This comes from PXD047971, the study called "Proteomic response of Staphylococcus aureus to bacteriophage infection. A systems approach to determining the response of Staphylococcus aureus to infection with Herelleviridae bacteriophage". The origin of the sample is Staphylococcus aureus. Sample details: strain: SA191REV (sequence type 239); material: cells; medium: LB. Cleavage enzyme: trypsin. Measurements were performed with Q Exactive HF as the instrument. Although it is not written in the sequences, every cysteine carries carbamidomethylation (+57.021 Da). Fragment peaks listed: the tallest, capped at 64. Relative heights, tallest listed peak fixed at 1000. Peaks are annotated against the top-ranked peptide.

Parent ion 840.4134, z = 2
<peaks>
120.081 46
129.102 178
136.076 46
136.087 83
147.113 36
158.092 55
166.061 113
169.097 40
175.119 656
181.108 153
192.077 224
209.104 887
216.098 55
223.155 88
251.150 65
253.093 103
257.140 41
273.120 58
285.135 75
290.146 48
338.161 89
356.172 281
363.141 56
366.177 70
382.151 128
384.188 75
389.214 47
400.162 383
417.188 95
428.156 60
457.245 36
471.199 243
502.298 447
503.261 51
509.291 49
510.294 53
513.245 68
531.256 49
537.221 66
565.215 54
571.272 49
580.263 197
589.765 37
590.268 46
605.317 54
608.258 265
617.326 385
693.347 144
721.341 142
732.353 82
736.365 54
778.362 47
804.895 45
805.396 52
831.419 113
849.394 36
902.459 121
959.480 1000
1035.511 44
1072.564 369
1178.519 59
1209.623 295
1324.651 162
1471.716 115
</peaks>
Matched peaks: y1 +R = 175.119 | y2 +D = 290.146 | y3 +V = 389.214 | y4 +I = 502.298 | y5 +D = 617.326 | y6 +D = 732.353 | y7 +V = 831.419 | y8 +A = 902.459 | y9 +G = 959.480 | y10 +I = 1072.564 | y11 +H = 1209.623 | y11(2+) = 605.317 | y12 +D = 1324.651 | y13 +F = 1471.716 | y13(2+) = 736.365 | y14(2+) +H = 804.895 | b2 +AH = 209.104 | b3 +F = 356.172 | b4 +D = 471.199 | b5 +H = 608.258 | b6 +I = 721.341 | b7 +G = 778.362 | b8 +A = 849.394 | b11 +VDD = 1178.519 | b11(2+) = 589.765 | y1-NH3 = 158.092 | y2-NH3 = 273.120 | b3-H2O = 338.161 | a2 = 181.108 | a5 = 580.263 | a6 = 693.347 | int(HI-CO) = 223.155 | int(HI) = 251.150 | int(DH) = 253.093 | int(HF-CO) = 257.140 | int(HF) = 285.135 | int(DHI) = 366.177 | int(HFD) = 400.162 | int(FDHI) = 513.245 | int(HFDH) = 537.221 | imm. F = 120.081 | b11(2+) iso1 = 590.268 | y14(2+) iso1 = 805.396
What it could be:
1. AHFDHIGAVDDIVDR, 0.99
Monoisotopic mass: 1678.8063 Da | Precursor mass error: +3.5 ppm | Intensity explained: 83% | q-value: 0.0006 | Specificity: one end was not made by the enzyme | Residues whose order the peaks leave open: none